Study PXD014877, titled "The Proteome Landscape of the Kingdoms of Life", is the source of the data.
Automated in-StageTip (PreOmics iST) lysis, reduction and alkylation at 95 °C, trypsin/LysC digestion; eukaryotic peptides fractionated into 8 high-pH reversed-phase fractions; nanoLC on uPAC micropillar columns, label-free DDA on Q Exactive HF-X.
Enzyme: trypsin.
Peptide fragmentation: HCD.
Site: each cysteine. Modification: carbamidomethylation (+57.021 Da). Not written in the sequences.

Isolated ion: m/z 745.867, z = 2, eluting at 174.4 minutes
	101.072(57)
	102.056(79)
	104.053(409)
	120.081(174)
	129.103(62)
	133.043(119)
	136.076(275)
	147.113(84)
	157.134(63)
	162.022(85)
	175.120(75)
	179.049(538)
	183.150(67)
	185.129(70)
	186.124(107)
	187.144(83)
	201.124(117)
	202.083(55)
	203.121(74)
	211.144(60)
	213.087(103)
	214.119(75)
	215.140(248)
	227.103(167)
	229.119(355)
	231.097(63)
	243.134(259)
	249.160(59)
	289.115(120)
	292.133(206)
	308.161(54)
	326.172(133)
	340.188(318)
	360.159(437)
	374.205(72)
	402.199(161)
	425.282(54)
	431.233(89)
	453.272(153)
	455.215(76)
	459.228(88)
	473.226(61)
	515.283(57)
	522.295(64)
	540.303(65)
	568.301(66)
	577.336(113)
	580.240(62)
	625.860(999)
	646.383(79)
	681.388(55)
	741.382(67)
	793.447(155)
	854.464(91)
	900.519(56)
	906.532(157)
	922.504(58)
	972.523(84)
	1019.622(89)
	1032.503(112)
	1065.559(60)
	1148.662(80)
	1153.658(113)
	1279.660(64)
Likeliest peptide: IDMVPELLSSNLC
Posterior probability: 99%
Not ruled out: none found
Formula: C63H107N15O22S2
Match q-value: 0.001
Observed mass: 1489.719 Da
Peptide ends: one end was not made by the enzyme
Fragment annotation:
	101.072(57) <unassigned>
	102.056(79) <imm(E)>
	104.053(409) <imm(M)>
	120.081(174) <unassigned>
	129.103(62) <unassigned>
	133.043(119) <imm(C(cam))>
	136.076(275) <unassigned>
	147.113(84) <unassigned>
	157.134(63) <unassigned>
	162.022(85) <unassigned>
	175.120(75) <unassigned>
	179.049(538) <y1>
	183.150(67) <unassigned>
	185.129(70) <unassigned>
	186.124(107) <unassigned>
	187.144(83) <unassigned>
	201.124(117) <a2>
	202.083(55) <unassigned>
	203.121(74) <unassigned>
	211.144(60) <unassigned>
	213.087(103) <unassigned>
	214.119(75) <unassigned>
	215.140(248) <unassigned>
	227.103(167) <unassigned>
	229.119(355) <b2>
	231.097(63) <unassigned>
	243.134(259) <unassigned>
	249.160(59) <unassigned>
	289.115(120) <int(SSN)>
	292.133(206) <y2>
	308.161(54) <int(VPE-H2O)>
	326.172(133) <int(VPE)>
	340.188(318) <int(PEL)>
	360.159(437) <b3>
	374.205(72) <unassigned>
	402.199(161) <int(LSSN)>
	425.282(54) <unassigned>
	431.233(89) <a4>
	453.272(153) <int(PELL)>
	455.215(76) <unassigned>
	459.228(88) <b4>
	473.226(61) <unassigned>
	515.283(57) <unassigned>
	522.295(64) <unassigned>
	540.303(65) <int(PELLS)>
	568.301(66) <unassigned>
	577.336(113) <unassigned>
	580.240(62) <y5>
	625.860(999) <unassigned>
	646.383(79) <unassigned>
	681.388(55) <unassigned>
	741.382(67) <unassigned>
	793.447(155) <unassigned>
	854.464(91) <unassigned>
	900.519(56) <unassigned>
	906.532(157) <unassigned>
	922.504(58) <unassigned>
	972.523(84) <unassigned>
	1019.622(89) <unassigned>
	1032.503(112) <y9>
	1065.559(60) <unassigned>
	1148.662(80) <unassigned>
	1153.658(113) <unassigned>
	1279.660(64) <unassigned>